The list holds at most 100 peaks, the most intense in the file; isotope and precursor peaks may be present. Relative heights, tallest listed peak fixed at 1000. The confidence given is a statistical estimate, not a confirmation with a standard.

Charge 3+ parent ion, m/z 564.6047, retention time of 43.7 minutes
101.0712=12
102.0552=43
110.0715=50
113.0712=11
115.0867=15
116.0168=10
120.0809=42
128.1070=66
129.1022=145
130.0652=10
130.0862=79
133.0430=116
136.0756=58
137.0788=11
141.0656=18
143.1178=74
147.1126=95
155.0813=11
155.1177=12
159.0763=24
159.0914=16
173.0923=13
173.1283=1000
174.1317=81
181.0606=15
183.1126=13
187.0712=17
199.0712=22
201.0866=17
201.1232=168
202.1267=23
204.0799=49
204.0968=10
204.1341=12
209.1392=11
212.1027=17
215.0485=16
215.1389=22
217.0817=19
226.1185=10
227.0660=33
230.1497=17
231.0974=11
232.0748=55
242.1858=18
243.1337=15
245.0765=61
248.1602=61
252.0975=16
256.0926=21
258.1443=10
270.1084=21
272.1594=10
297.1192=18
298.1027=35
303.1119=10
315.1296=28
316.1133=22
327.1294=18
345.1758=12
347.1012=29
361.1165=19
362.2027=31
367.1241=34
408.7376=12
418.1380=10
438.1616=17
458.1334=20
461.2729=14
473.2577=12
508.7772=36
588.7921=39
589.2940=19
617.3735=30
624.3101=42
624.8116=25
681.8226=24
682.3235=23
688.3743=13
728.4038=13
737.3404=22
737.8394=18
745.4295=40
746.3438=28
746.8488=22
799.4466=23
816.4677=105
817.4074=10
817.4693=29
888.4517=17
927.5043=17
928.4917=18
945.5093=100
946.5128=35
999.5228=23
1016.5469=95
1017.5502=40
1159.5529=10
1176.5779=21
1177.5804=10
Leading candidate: SLEDAC[Carbamidomethyl]AEAQRVNTK
Match probability: 99%
Could also be: none close
Modified residues: carbamidomethylation on C6
Calculated mass: 1690.7944 Da
Error: -1.3 ppm
Explained intensity: 80%
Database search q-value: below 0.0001
Organism: Mus musculus
Annotated peaks: 147.1126 is y(1) | 248.1602 is y(2) | 362.2027 is y(3) | 461.2729 is y(4) | 617.3735 is y(5) | 745.4295 is y(6) | 816.4677 is y(7) | 408.7376 is y(7)^2+ | 945.5093 is y(8) | 473.2577 is y(8)^2+ | 1016.5469 is y(9) | 508.7772 is y(9)^2+ | 1176.5779 is y(10) | 588.7921 is y(10)^2+ | 624.3101 is y(11)^2+ | 681.8226 is y(12)^2+ | 746.3438 is y(13)^2+ | 201.1232 is b(2) | 129.1022 is y(1)-H2O | 130.0862 is y(1)-NH3 | 230.1497 is y(2)-H2O | 345.1758 is y(3)-NH3 | 173.0923 is y(3)-NH3^2+ | 728.4038 is y(6)-NH3 | 799.4466 is y(7)-NH3 | 927.5043 is y(8)-H2O | 928.4917 is y(8)-NH3 | 999.5228 is y(9)-NH3 | 1159.5529 is y(10)-NH3 | 737.3404 is y(13)-H2O^2+ | 183.1126 is b(2)-H2O | 173.1283 is a(2) | 159.0763 is internal DA-CO | 187.0712 is internal DA | 201.0866 is internal AE | 204.0799 is internal AC[Carbamidomethyl]-CO | 215.1389 is internal LE-CO | 217.0817 is internal ED-CO | 227.0660 is internal ED-H2O | 232.0748 is internal AC[Carbamidomethyl] | 243.1337 is internal LE | 245.0765 is internal ED | 298.1027 is internal EDA-H2O | 303.1119 is internal AC[Carbamidomethyl]A | 316.1133 is internal EDA | 347.1012 is internal DAC[Carbamidomethyl] | 361.1165 is internal C[Carbamidomethyl]AE | 418.1380 is internal DAC[Carbamidomethyl]A | 101.0712 is Imm-Q | 102.0552 is Imm-E | 133.0430 is Imm-C(cam) | 174.1317 is a(2) isotope | 202.1267 is b(2) isotope | 589.2940 is y(10)^2+ isotope | 624.8116 is y(11)^2+ isotope | 682.3235 is y(12)^2+ isotope | 737.8394 is y(13)-H2O^2+ isotope | 746.8488 is y(13)^2+ isotope | 817.4693 is y(7) isotope | 946.5128 is y(8) isotope | 1017.5502 is y(9) isotope | 1177.5804 is y(10) isotope

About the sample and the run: organism=Mus musculus. Conditions of this sample: fraction: SAX fraction pH 11. The proteins had been digested by trypsin. Fragmented using HCD.